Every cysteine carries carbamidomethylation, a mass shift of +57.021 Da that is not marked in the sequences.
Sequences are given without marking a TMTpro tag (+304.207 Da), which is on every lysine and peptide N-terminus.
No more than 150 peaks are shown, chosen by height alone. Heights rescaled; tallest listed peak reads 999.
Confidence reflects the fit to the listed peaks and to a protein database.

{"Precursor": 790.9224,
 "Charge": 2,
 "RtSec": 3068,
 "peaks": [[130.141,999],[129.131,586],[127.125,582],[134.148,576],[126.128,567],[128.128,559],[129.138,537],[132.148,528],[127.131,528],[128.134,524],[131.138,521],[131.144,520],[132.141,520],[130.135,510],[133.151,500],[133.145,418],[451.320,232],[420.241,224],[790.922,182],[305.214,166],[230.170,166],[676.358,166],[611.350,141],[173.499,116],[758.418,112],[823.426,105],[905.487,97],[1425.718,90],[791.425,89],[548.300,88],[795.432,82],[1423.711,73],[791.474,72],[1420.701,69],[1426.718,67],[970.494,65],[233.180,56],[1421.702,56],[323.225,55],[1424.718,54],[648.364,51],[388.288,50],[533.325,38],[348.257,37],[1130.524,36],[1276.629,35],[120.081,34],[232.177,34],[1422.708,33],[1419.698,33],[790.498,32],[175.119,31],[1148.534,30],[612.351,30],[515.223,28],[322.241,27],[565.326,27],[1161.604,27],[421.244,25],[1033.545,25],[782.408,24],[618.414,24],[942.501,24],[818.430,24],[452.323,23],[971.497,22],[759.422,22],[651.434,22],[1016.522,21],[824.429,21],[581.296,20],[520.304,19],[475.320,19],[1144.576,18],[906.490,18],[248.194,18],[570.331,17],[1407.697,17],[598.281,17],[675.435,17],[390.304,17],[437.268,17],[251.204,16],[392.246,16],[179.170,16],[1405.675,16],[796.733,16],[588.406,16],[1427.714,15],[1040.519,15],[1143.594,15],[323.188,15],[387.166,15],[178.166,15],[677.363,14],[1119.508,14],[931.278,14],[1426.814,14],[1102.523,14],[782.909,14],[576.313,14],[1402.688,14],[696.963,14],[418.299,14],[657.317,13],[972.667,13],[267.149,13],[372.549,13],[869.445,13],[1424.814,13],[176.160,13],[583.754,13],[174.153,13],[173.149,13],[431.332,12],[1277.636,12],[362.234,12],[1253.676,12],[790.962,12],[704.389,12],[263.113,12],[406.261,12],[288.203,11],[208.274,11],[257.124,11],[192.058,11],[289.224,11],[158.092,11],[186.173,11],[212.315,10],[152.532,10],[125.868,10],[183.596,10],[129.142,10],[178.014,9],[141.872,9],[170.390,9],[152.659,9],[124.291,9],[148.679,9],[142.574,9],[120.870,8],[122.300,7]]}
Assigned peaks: 451.32 -> y1 +K, 611.35 -> y2 +C, 758.42 -> y3 +F, 905.49 -> y4 +F, 1033.55 -> y5 +Q, 1161.60 -> y6 +Q, 420.24 -> b1 +D, 548.30 -> b2 +Q, 676.36 -> b3 +Q, 823.43 -> b4 +F, 970.49 -> b5 +F, 1130.52 -> b6 +C, 1016.52 -> y5-NH3, 1144.58 -> y6-NH3, 392.25 -> a1, 520.30 -> a2, 648.36 -> a3, 795.43 -> a4, 942.50 -> a5, 1102.52 -> a6, 782.41 -> precursor-NH3^2, 790.92 -> precursor^2, 257.12 -> QQ internal, 120.08 -> Imm-F, 305.21 -> intact tag, 126.13 -> reporter ion, 127.13 -> reporter ion, 127.13 -> reporter ion, 128.13 -> reporter ion, 128.13 -> reporter ion, 129.13 -> reporter ion, 129.14 -> reporter ion, 129.14 -> reporter ion, 130.14 -> reporter ion, 130.14 -> reporter ion, 131.14 -> reporter ion, 131.14 -> reporter ion, 132.14 -> reporter ion, 132.15 -> reporter ion, 133.15 -> reporter ion, 133.15 -> reporter ion, 134.15 -> reporter ion, 421.24 -> b1 M+1, 452.32 -> y1 M+1, 612.35 -> y2 M+1, 677.36 -> b3 M+1, 759.42 -> y3 M+1, 782.91 -> precursor-NH3^2 M+1, 791.43 -> precursor^2 M+1, 824.43 -> b4 M+1, 906.49 -> y4 M+1, 971.50 -> b5 M+1
Top candidate: DQQFFCK (prob. 0.99)
Molecular formula: C59[13C]14H111N13[15N]4O19S; Error: -0.7 ppm; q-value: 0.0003; Precursor neutral mass: 1579.830 Da

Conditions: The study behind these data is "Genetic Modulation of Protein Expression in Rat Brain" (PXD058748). Organism of origin: Rattus norvegicus. Recorded for this sample: material: whole brain. Cleaved with trypsin. Measured on Orbitrap Fusion (HCD).